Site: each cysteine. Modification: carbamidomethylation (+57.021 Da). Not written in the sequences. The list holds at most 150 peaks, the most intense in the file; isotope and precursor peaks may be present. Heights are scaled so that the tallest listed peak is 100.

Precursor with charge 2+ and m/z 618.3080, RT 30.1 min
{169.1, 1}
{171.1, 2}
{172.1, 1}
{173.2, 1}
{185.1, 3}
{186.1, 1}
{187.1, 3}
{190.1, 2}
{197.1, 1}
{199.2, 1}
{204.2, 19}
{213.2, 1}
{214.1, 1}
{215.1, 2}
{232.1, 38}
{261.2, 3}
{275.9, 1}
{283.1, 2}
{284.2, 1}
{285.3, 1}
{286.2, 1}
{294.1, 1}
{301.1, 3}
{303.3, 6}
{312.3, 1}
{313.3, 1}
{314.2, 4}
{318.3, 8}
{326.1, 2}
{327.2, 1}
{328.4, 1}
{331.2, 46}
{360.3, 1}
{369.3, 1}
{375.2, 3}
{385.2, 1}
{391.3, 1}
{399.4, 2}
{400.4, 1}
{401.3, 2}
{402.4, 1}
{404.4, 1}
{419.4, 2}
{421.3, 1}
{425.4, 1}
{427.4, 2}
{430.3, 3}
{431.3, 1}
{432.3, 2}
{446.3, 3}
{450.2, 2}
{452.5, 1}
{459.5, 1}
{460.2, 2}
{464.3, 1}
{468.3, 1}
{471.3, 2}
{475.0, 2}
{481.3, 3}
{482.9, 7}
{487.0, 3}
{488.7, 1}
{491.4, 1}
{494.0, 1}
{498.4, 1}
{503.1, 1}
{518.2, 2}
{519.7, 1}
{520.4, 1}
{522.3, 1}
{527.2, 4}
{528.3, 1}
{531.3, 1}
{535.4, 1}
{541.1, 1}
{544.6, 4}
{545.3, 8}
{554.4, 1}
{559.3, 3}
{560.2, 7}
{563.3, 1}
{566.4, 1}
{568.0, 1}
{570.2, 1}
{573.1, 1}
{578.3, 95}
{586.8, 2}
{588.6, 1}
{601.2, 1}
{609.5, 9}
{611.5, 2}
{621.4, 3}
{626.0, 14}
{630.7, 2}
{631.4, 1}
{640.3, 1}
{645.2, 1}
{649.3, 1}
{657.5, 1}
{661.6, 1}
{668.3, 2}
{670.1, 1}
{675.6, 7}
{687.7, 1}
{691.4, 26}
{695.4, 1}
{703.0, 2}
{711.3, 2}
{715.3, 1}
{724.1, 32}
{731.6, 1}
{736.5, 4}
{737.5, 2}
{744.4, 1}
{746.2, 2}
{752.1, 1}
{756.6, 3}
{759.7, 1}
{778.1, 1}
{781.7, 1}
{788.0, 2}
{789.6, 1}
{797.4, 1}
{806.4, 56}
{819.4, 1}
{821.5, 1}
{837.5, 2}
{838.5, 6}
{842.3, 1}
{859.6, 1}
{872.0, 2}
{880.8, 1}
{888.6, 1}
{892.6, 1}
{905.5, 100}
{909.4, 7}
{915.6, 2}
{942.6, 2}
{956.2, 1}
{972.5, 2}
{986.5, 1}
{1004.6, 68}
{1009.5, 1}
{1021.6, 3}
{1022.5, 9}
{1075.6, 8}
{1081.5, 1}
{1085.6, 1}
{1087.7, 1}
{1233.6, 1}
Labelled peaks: y2 204.2 | y3 261.2 | y4 318.3 | y5 481.3 | y6 578.3 | y7 691.4 | y8 806.4 | y9 905.5 | y10 1004.6 | y11 1075.6 | b2 232.1 | b3 331.2 | b4 430.3 | b5 545.3 | y2-NH3 187.1 | y4-NH3 301.1 | y6-H2O 560.2 | b3-NH3 314.2 | b5-H2O 527.2 | a3 303.3 | prec-H2O++ 609.5 | b4 isotope 431.3 | b5-H2O isotope 528.3
Candidate peptides:
  CAVVDIPYGGGK	99%
Molecular formula: C54H86N14O17S | Calculated mass: 1234.6016 Da | Matched intensity: 68% | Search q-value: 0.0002 | Order taken from the database: G11-K12

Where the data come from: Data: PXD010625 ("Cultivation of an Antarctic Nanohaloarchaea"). Sample conditions: run type: fraction series; organism: Candidatus Nanohaloarchaeum antarcticus with Halorubrum lacusprofundi (enrichment co-culture); material: cells (whole cell protein extract); extract: SDS-PAGE gel slice, in-gel trypsin digest; fraction: gel slice 52-95 kDa. The protease here was trypsin. Instrument used: Orbitrap Fusion Lumos. Fragments were measured at unit resolution, so match them within 0.5 m/z.